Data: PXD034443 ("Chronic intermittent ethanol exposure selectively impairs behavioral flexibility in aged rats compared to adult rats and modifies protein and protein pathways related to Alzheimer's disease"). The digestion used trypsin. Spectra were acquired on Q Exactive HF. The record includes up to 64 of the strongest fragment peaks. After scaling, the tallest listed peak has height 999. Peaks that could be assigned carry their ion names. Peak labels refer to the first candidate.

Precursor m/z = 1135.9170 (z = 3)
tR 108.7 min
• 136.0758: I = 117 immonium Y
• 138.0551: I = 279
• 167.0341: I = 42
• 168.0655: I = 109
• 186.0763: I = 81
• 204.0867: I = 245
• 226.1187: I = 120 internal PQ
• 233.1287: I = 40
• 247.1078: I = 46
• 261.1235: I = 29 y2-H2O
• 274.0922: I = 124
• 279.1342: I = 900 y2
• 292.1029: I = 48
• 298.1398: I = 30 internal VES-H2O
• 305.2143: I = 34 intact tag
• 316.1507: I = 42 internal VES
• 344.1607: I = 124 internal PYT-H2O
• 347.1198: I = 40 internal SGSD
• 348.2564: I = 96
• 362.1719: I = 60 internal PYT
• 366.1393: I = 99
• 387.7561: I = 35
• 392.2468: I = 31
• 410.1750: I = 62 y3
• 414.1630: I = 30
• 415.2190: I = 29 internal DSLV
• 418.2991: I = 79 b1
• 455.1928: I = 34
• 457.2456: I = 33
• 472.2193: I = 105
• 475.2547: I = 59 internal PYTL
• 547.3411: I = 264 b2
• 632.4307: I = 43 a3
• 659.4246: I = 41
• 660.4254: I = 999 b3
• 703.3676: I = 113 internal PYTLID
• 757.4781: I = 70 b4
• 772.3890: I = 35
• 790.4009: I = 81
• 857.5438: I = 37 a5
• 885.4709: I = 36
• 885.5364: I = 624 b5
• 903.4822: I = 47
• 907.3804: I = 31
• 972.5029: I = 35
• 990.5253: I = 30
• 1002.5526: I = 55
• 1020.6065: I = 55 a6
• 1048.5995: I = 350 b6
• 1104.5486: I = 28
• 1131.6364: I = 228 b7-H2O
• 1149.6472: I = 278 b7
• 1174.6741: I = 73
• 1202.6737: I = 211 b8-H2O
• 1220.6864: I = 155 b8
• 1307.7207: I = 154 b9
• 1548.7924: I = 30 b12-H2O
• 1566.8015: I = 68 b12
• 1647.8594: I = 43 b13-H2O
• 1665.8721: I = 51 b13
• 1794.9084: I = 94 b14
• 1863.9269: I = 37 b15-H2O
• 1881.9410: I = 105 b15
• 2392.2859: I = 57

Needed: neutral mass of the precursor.
That works out to 3404.729 Da: (m/z − 1.00728) × 3.

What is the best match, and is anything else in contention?
1. [TMTpro]-LELPQYTASGSDVESPYTLIDSLVLMPY, probability 99%

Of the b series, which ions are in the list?
b1, b2, b3, b4, b5, b6, b7, b8, b9, b12, b13, b14 and b15.

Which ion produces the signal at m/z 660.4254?
m/z 660.4254 is due to b3, that is, the first 3 residues (LEL), charge 1+.

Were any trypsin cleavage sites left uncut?
There are none.

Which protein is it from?
Laminin subunit beta-1 (Lamb1, A0A8I5ZQ25), residues 730 to 757; it is shared, with other genes numbering 1.